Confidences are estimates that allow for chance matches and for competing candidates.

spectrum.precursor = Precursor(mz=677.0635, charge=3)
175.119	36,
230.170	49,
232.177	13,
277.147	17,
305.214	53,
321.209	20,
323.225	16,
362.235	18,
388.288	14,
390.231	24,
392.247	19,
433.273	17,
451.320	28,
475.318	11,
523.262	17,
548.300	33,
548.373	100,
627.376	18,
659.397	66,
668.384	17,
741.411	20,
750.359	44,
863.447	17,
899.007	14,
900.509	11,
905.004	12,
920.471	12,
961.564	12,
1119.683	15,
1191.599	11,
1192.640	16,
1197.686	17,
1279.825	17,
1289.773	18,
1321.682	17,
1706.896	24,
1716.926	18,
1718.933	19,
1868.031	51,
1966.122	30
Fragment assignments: 305.214 [intact tag], 433.273 [b1], 451.320 [y1], 548.300 [b2], 548.373 [y2], 741.411 [b8++], 750.359 [b4], 863.447 [b5], 920.471 [b6], 1279.825 [y6]
Assignment: (tmtpro)-QDSDLGK(tmtpro)EPK(tmtpro) (prob. 99%)
Elemental formula: C70[13C]21H152N16[15N]6O28
Precursor mass error: +0.7 ppm
Matched intensity: 35%
Backbone bonds with an ion: 7 of 9
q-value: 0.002
From protein: Leiomodin-1 (Lmod1, Q8BVA4)
Residues: 117-126
Observed mass: 2028.169 Da
Stretches of unproven order: S3-D4, K7-E8

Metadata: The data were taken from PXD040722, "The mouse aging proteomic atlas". Sample origin: Mus musculus. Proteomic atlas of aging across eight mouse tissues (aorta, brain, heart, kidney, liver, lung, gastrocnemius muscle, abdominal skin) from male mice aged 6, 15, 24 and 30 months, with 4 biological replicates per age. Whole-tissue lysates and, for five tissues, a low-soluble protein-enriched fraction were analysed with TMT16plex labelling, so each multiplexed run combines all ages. Experimental condition: strain: C57BL/6J; genotype: wild type; mixed in run: ages 6, 15, 24 and 30 months. The protein sample was treated with trypsin for digestion. For these measurements the instrument was Orbitrap Fusion Lumos.